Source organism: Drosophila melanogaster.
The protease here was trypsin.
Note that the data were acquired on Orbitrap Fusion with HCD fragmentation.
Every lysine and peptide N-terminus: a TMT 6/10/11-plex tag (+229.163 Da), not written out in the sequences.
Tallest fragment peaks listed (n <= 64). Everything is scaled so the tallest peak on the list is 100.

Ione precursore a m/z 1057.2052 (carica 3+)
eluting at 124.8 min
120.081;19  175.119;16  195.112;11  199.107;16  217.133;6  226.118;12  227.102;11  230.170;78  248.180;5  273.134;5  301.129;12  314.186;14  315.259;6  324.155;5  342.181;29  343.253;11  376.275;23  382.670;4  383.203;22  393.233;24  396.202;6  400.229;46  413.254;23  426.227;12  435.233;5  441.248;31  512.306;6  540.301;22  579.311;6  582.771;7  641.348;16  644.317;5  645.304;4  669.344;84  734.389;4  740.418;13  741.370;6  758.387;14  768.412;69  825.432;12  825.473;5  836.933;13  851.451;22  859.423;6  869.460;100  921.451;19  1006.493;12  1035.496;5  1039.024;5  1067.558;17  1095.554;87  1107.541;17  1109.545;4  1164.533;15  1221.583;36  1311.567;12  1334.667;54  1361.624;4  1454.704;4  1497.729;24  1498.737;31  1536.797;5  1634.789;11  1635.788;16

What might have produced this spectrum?
YFEVTPEPPFVHYINTFQTTEPQR
Probability: 90%
Lower-ranked matches: none

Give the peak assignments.
- 120.081: imm F
- 175.119: y1
- 195.112: int(PP)
- 199.107: int(TP)
- 226.118: int(PQ)
- 227.102: int(PE)
- 230.170: cleaved tag
- 273.134: int(HY-CO)
- 301.129: int(HY)
- 324.155: int(PEP)
- 342.181: int(PPF)
- 383.203: y3-NH3
- 393.233: b1
- 400.229: y3
- 441.248: int(PPFV)
- 512.306: a2
- 540.301: b2
- 641.348: a3
- 644.317: int(PFVHY)
- 669.344: b3
- 740.418: a4
- 741.370: int(PPFVHY)
- 768.412: b4
- 836.933: b12++
- 851.451: b5-H2O
- 859.423: y7
- 869.460: b5
- 1006.493: y8
- 1067.558: a7
- 1095.554: b7
- 1107.541: y9
- 1221.583: y10
- 1334.667: y11
- 1497.729: y12
- 1498.737: y12 isotope
- 1634.789: y13
- 1635.788: y13 isotope

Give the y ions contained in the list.
y1, y3, y7, y8, y9, y10, y11, y12 and y13.